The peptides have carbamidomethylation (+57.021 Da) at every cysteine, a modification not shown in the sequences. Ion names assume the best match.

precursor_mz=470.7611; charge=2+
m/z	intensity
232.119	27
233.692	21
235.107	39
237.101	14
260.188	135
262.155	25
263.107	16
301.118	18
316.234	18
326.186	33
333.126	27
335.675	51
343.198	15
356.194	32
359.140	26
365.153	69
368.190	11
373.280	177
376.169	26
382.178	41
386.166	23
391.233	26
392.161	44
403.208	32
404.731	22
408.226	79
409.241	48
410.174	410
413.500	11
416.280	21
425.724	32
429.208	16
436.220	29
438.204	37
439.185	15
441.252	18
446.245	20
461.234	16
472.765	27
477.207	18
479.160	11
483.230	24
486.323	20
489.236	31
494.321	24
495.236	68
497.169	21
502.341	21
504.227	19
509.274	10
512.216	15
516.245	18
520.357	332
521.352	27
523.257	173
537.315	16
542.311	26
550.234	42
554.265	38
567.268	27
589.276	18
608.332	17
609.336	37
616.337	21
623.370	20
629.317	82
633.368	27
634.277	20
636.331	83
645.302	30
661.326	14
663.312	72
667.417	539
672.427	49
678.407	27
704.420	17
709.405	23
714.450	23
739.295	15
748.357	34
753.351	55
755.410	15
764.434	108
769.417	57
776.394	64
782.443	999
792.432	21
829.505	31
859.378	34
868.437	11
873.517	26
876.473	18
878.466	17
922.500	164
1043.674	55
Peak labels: 373.280 y(3)+ | 408.226 internal-FFL | 410.174 internal-DFF | 502.341 y(4)-H2O+ | 520.357 y(4)+ | 523.257 internal-DFFL | 550.234 b(5)-H2O+ | 663.312 b(6)-H2O+ | 667.417 y(5)+ | 764.434 y(6)-H2O+ | 776.394 b(7)-H2O+ | 782.443 y(6)+
Call: GTDFFLLK, probability 98%
PTMs: none
Chemical formula: C46H69N9O12
Calculated monoisotopic mass: 939.5066 Da
Mass error: +1.1 ppm
Matched intensity: 54%
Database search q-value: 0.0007
Source protein: Phenylalanine--tRNA ligase beta subunit (pheT, A0A1M5SIL1)
Residues: 624-631
Taxon: Flavobacterium johnsoniae
Measured neutral mass: 939.508 Da

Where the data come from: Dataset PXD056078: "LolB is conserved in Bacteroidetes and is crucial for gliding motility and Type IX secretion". The analysed material came from Flavobacterium johnsoniae. Digest: trypsin. Instrument of acquisition: timsTOF Pro.